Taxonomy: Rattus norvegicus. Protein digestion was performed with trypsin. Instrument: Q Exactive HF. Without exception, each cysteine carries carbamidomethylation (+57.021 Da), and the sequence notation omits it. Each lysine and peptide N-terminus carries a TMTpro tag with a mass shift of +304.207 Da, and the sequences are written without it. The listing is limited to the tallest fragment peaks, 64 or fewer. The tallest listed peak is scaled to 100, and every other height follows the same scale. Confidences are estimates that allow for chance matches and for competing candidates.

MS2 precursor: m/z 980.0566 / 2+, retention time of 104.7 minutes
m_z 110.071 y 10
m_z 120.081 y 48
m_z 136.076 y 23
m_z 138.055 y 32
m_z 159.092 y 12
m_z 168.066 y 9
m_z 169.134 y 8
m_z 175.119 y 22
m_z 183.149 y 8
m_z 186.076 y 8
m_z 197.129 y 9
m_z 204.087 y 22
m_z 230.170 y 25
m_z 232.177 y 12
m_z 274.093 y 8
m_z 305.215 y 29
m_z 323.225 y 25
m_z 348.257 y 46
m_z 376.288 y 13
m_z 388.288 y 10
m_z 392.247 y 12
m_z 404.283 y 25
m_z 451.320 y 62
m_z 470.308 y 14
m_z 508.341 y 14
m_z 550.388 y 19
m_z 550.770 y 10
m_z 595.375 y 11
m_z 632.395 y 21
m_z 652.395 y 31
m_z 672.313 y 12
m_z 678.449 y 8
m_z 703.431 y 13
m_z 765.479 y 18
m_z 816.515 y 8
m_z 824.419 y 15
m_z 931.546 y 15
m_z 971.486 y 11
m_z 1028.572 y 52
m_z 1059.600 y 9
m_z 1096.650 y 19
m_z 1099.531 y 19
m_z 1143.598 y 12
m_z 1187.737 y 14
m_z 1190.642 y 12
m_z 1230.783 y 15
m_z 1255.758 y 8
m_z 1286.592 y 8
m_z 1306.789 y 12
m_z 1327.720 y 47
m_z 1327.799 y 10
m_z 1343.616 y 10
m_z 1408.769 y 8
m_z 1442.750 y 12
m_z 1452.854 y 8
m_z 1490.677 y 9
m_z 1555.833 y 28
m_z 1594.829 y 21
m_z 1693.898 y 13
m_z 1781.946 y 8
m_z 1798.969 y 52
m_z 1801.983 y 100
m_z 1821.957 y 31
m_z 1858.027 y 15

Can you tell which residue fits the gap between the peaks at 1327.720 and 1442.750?
Subtraction gives 115.030, which matches the residue mass of aspartate (D) (115.027).

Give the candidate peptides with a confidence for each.
#1 VLDAIDQMWLPVVR (prob. 99%)

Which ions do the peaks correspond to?
y1 at 175.119 | y4 at 470.308 | y8 at 1028.572 | y9 at 1143.598 | y11 at 1327.720 | y12 at 1442.750 | y13 at 1555.833 | b1 at 404.283 | b3 at 632.395 | b4 at 703.431 | b5 at 816.515 | b6 at 931.546 | b7 at 1059.600 | b8 at 1190.642 | a1 at 376.288 | imm W at 159.092 | whole tag at 305.215

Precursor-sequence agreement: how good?
The computed m/z is 980.0565; the error is therefore +0.1 ppm.

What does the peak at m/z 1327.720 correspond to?
At m/z 1327.720: y11, corresponding to the last 11 residues (AIDQMWLPVVR), charge 1+.

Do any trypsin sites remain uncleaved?
No site was missed.